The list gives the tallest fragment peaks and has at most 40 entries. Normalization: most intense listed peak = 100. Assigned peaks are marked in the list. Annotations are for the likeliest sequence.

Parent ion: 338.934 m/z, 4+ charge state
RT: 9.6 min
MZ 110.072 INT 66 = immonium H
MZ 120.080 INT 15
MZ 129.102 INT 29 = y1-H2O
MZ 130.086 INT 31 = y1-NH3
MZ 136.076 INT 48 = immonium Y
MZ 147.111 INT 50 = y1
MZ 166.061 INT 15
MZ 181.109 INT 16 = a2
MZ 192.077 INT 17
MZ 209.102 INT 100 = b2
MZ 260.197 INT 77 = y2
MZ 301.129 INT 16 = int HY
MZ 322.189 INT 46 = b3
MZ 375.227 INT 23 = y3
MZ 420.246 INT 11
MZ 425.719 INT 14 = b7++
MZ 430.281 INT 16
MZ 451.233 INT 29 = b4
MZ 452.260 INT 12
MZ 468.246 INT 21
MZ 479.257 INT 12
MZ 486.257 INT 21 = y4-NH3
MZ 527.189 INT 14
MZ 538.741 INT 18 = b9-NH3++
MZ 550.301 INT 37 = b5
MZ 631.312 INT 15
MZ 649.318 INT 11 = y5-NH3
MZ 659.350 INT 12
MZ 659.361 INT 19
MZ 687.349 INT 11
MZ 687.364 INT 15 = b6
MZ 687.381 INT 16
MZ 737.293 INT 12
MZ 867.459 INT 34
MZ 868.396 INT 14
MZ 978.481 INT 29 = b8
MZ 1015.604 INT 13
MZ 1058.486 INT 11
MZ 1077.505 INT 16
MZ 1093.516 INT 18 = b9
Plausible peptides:
  AHLEVHYQDLK	very high, 99%
Formula: C61H93N17O18; Calculated mass: 1351.6884 Da; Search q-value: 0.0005; Source protein: Nucleoside diphosphate kinase (A0A913HJ29); Organism: Strongyloides stercoralis; Measured neutral mass: 1351.707 Da

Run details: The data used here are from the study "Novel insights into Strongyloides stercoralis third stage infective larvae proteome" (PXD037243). Sample source (organism): Strongyloides stercoralis. Sample details: material: infective third-stage larvae (iL3); time: 3 days agar plate culture; extract: RapiGest SF in TEAB lysate, tryptic digest. Protease for the digest: trypsin. Run on TripleTOF 5600.